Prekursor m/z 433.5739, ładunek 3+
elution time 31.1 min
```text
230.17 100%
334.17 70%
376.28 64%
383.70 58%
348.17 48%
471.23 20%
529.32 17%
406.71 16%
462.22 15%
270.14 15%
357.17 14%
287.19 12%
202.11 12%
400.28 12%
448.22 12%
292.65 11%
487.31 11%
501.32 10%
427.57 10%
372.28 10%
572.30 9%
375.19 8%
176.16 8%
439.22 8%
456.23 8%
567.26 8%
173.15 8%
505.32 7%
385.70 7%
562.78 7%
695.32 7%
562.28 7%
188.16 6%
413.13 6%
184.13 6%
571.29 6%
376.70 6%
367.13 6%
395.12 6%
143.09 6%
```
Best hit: (tmt)-GLEQVEK(tmt), carrying a calcium ion in place of two protons (+37.947 Da) at an undetermined site (0.90)
From protein: Alpha-actinin-3 (Actn3, O88990)
Position in protein: 383-389
Protein's organism: Mus musculus
Observed mass: 1297.700 Da
Peak identities: 376.28 y1 +K(tmt), 505.32 y2 +E, 287.19 b1 +(tmt)-G, 400.28 b2 +L, 567.26 b3 +E(ca), 695.32 b4 +Q, 487.31 y2-H2O, 372.28 a2, 427.57 p-H2O^3, 395.12 internal E(ca)QV, 230.17 whole tag

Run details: Sample origin: Mus musculus. Recorded for this sample: strain: C57BL/6 background; material: tibialis anterior muscle; health: mixed: healthy and Duchenne muscular dystrophy models; time: 80 weeks of age; multiplexed genotypes: wild type, mdx, mdx52 (3 mice each); fraction: IEF fraction 53. Digestion: trypsin. How were the spectra acquired? On Q Exactive, using HCD.